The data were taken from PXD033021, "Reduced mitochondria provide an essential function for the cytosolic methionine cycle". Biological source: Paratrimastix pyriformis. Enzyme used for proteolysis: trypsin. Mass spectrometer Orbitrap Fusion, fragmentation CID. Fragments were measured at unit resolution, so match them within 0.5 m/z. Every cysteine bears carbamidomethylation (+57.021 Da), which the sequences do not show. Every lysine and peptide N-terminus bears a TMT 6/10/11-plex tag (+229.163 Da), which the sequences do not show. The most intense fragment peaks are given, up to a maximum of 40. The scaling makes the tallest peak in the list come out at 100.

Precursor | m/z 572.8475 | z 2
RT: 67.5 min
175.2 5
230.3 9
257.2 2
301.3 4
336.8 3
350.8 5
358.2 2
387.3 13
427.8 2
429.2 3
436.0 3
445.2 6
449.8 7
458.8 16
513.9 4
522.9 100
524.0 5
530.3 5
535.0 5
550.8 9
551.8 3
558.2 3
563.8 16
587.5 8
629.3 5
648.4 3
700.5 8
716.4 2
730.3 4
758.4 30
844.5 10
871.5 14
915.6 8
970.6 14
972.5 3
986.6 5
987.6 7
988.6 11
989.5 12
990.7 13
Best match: AGATVEIVR (prob. 99%)
Precursor mass error: -0.9 ppm
Intensity explained: 33%
Protein: NADPH-dependent oxidoreductase (PAPYR_896, A0ABQ8UXJ1)
Location: 31-39
Protein's organism: Paratrimastix pyriformis
Ion assignments: 175.2 = y1 | 257.2 = y2-NH3 | 301.3 = b1 | 358.2 = b2 | 387.3 = y3 | 429.2 = b3 | 530.3 = b4 | 563.8 = prec-H2O^2 | 629.3 = b5 | 716.4 = y6 | 758.4 = b6 | 844.5 = y8 | 871.5 = b7 | 970.6 = b8